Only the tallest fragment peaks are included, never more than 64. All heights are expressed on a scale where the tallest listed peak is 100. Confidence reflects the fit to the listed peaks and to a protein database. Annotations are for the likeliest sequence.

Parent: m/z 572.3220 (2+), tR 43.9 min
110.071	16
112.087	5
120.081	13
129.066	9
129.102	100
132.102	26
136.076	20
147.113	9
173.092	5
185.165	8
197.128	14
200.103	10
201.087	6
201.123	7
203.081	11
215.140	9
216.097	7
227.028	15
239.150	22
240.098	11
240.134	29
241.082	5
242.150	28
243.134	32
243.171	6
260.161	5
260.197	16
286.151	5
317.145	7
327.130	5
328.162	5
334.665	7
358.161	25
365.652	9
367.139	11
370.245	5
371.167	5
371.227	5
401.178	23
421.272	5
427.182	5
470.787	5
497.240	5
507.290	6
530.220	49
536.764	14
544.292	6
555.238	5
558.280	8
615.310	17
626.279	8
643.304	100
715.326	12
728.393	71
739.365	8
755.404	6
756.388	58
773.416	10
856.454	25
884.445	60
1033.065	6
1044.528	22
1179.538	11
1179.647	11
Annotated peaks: y1 132.102, y2 260.197, b2 286.151, b3 401.178, b4 530.220, b5 643.304, b6 756.388, b7 884.445, y2-NH3 243.171, y3-H2O 370.245, y3-NH3 371.227, b5-NH3 626.279, b6-NH3 739.365, a5 615.310, a6 728.393, a7 856.454, internal-DEL 358.161, imm(R-NH3) 112.087
Top candidate: REDELIQKI (confidence 99%)
Modifications: none
Elemental formula: C49H86N14O17
Theoretical neutral mass: 1142.6295 Da
Precursor error: -0.1 ppm
Intensity explained: 47%
Protein: bMERB domain-containing protein 1 (BMERB1, Q96MC5)
Position in protein: 112-120
Protein's organism: Homo sapiens
Neutral mass: 1142.629 Da
Order taken from the database: R1-E2

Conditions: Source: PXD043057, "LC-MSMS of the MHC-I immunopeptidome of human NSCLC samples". Source species: Homo sapiens. The sample: material: lung tumor tissue; clinical group: non-small cell lung carcinoma; extract: MHC class I immunoprecipitation (W6/32), eluted peptides. Sample preparation did not include digestion with a protease. What were the spectra measured on? orbitrap.